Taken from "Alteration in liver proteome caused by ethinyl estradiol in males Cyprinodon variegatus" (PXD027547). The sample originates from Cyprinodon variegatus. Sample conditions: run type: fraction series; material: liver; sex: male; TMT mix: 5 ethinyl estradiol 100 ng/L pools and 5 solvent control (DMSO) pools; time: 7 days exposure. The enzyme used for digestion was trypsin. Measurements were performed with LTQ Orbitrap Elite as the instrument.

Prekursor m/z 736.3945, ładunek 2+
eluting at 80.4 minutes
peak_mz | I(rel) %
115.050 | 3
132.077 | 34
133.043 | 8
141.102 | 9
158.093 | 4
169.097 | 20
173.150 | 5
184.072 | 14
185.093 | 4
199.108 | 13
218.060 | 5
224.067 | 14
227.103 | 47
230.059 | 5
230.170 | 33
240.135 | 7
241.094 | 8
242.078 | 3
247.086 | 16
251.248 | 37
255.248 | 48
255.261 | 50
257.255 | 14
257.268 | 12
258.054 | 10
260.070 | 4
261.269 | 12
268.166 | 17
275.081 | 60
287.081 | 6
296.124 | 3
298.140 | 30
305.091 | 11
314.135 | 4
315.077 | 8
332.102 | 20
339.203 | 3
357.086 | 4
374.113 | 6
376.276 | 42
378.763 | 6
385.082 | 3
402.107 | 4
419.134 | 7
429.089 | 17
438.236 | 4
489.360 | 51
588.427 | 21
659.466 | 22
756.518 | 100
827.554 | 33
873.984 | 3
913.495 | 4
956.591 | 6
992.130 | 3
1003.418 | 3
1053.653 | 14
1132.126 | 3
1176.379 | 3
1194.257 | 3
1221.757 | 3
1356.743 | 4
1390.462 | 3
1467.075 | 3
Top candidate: NC(+57.02)GSPEAPAVLK(+229.16)
Probability: 0.99
Chemical formula: C60[13C]4H107N16[15N]O20S
Monoisotopic mass: 1470.7704 Da
Mass error: +2.8 ppm
Matched intensity: 65%
Backbone bonds with an ion: 10 of 11
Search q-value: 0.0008
Source protein: Ganglioside GM2 activator (A0A3Q2DX92)
Location: 44-55
Annotated peaks: {"y5": 756.518, "b2": 275.081, "y2": 489.360, "int. PE": 227.103, "y1": 376.276, "y6": 827.554, "cleaved tag": 230.170, "int. PEA": 298.140, "y4": 659.466, "y3": 588.427, "int. AP": 169.097, "b3": 332.102, "int. PAV": 268.166, "a2": 247.086, "y8": 1053.653, "int. PE-CO": 199.108, "int. C(+57.02)GS": 305.091, "b2-NH3": 258.054, "int. AP-CO": 141.102, "b3-NH3": 315.077, "imm C(cam)": 133.043, "b4": 419.134, "int. APA": 240.135, "y7": 956.591, "int. C(+57.02)GS-H2O": 287.081, "int. C(+57.02)G": 218.060, "int. SP": 185.093, "b4-NH3": 402.107, "int. SPE": 314.135, "int. APAV": 339.203, "int. SPE-H2O": 296.124}